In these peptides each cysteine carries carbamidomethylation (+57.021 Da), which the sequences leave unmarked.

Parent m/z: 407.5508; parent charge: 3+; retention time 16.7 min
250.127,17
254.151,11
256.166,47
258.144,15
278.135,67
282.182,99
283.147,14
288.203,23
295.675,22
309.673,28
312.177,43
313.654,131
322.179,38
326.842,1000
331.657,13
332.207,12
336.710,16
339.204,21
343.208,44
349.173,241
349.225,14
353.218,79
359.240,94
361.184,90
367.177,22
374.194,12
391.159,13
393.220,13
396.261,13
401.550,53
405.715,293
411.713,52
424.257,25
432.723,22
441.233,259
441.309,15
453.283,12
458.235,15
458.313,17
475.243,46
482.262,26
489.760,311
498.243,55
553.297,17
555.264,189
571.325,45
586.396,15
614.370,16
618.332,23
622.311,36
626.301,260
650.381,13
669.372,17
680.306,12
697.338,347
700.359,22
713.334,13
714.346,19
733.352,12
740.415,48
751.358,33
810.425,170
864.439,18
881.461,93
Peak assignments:
- 256.166: int. ALA
- 278.135: y5(2+)
- 282.182: int. LPA
- 313.654: y6(2+)
- 322.179: b3-H2O
- 326.842: y10(3+)
- 349.173: y7(2+)
- 353.218: int. PALA
- 361.184: y3
- 401.550: prec-H2O(3+)
- 405.715: y8(2+)
- 424.257: int. PALAA
- 432.723: y9-NH3(2+)
- 441.233: y9(2+)
- 489.760: y10(2+)
- 498.243: y4
- 555.264: y5
- 626.301: y6
- 680.306: y7-NH3
- 697.338: y7
- 810.425: y8
- 864.439: y9-NH3
- 881.461: y9
Assignment: ELPALAAGHEGR (prob. 99%)
Modified residues: none
Molecular formula: C52H85N17O17
Calculated mass: 1219.6309 Da
Precursor mass error: -0.3 ppm
Measured neutral mass: 1219.631 Da
Residues the ladder does not order: E1-L2, E10-R12

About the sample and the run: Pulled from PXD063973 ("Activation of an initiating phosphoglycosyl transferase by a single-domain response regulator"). The sample was prepared from Myxococcus xanthus DK 1622. Conditions of this sample: strain: DK1622 background; material: cells. Digested with trypsin. The measurements used Orbitrap Exploris 480 as the mass spectrometer and HCD for fragmentation.